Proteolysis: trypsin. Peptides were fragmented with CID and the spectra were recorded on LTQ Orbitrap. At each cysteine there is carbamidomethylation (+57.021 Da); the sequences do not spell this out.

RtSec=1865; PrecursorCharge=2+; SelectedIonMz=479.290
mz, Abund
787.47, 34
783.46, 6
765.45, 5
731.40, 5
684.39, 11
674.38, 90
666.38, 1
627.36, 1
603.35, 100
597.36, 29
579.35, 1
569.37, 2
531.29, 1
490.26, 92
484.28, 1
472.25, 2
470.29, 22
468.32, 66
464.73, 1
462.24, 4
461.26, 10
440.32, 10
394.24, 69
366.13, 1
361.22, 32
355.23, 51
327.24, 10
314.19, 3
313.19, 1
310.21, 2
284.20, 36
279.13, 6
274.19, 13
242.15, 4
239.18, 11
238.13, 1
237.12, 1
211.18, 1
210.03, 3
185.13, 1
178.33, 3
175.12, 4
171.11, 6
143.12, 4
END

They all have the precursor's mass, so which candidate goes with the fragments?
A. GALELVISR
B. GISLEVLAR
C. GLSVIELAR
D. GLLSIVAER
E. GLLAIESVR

GLLAIESVR, choice E. Matched b and y fragment ions: 4 for A, 5 for B, 5 for C, 7 for D and 15 for E.

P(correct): 99%
Peak labels: 175.12: y(1), 274.19: y(2), 361.22: y(3), 490.26: y(4), 603.35: y(5), 674.38: y(6), 787.47: y(7), 394.24: y(7)++, 171.11: b(2), 284.20: b(3), 355.23: b(4), 468.32: b(5), 597.36: b(6), 684.39: b(7), 783.46: b(8), 472.25: y(4)-H2O, 237.12: y(4)-NH3++, 579.35: b(6)-H2O, 666.38: b(7)-H2O, 765.45: b(8)-H2O, 143.12: a(2), 327.24: a(4), 440.32: a(5), 569.37: a(6), 470.29: prec-H2O++, 185.13: internal LA